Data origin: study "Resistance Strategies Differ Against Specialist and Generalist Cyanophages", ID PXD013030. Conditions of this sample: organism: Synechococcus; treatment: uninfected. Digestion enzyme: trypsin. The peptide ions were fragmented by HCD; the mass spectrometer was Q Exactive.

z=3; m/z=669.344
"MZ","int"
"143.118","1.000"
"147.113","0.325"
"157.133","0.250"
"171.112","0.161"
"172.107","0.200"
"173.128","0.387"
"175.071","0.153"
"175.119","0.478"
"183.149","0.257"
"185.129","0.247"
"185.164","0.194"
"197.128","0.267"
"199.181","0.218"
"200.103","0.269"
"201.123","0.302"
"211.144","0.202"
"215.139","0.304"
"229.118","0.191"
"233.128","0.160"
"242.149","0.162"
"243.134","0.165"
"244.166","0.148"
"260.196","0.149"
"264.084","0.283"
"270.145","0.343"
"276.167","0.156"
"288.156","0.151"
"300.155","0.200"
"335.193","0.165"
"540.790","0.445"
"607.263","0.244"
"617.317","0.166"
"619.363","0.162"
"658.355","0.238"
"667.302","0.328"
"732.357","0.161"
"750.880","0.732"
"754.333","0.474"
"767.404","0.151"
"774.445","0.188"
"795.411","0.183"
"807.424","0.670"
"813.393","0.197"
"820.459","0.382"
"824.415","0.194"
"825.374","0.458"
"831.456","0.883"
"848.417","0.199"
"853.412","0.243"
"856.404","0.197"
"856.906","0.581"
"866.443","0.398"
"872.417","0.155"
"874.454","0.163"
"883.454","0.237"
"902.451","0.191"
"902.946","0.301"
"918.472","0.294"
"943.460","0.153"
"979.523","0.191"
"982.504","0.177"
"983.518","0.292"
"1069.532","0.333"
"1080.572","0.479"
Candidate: [+57.0215]-IPLADEQISSFYHITSK 0.40; alternatively another sequence or form 0.60
Precursor neutral mass: 2005.010 Da
Fragment ions: 143.118 (a1), 147.113 (y1), 171.112 (b1), 335.193 (y3), 813.393 (y14++), 824.415 (b7), 982.504 (y8), 1069.532 (y9)